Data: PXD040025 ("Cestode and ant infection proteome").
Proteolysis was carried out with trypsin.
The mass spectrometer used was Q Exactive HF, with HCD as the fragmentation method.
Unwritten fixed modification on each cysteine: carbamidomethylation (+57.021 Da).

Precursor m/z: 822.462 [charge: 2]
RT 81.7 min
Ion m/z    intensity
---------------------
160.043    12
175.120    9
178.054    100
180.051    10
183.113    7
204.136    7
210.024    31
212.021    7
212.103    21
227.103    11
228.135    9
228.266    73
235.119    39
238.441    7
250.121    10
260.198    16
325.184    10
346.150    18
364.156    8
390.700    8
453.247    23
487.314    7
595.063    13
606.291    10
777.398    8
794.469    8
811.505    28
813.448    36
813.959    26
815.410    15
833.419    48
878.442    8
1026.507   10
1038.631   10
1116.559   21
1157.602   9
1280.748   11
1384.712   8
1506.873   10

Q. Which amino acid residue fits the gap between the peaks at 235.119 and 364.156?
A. Taking the difference yields 129.037, in agreement with glutamate (E), residue mass 129.043.

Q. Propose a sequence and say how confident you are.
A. HPELENIPNLQVIK 99%

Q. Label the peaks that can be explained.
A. int(PN) at 212.103, int(PE) at 227.103, int(NI) at 228.135, b2 at 235.119, y2 at 260.198, b3-18 at 346.150, b3 at 364.156, int(PNLQ) at 453.247, b5 at 606.291, y7-17 at 794.469, y7 at 811.505, precursor-18(2+) at 813.448, precursor-17(2+) at 813.959, b7-18 at 815.410, b7 at 833.419, b9-18 at 1026.507, y9 at 1038.631, b10 at 1157.602, y11 at 1280.748, b12 at 1384.712, y13 at 1506.873

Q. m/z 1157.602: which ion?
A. The ion at m/z 1157.602 is b10, corresponding to the first 10 residues (HPELENIPNL), charge 1+.